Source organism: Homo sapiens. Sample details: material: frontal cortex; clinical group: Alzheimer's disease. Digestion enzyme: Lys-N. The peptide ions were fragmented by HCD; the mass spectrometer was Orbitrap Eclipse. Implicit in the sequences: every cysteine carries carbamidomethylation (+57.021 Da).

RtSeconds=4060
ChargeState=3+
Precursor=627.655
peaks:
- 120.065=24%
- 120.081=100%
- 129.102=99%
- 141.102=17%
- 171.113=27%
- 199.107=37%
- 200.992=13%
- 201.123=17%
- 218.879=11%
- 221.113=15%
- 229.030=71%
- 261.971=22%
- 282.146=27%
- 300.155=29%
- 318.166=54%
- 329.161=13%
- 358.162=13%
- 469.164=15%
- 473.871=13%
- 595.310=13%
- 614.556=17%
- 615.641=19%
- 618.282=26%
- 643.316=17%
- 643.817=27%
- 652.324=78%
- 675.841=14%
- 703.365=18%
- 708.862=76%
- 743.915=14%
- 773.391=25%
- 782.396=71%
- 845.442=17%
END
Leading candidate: KKDEKTDTLEDLFPTT (90%)
PTMs: none; Formula: C82H133N19O31; Monoisotopic mass: 1879.9415 Da; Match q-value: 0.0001; From protein: X-ray repair cross-complementing protein 5 (XRCC5, P13010); Order not fixed by the main ion series: D3-D7, T8-D11
Assigned peaks: imm(F) 120.08, b2²⁺ 129.10, b11²⁺ 652.32, b12²⁺ 708.86, b13²⁺ 782.40, y3 318.17, internal PT 199.11, y3-H2O 300.16, internal PT-CO 171.11, b13-H2O²⁺ 773.39, y1 120.07, b11-H2O²⁺ 643.32, b7 845.44, y2 221.11, internal LED 358.16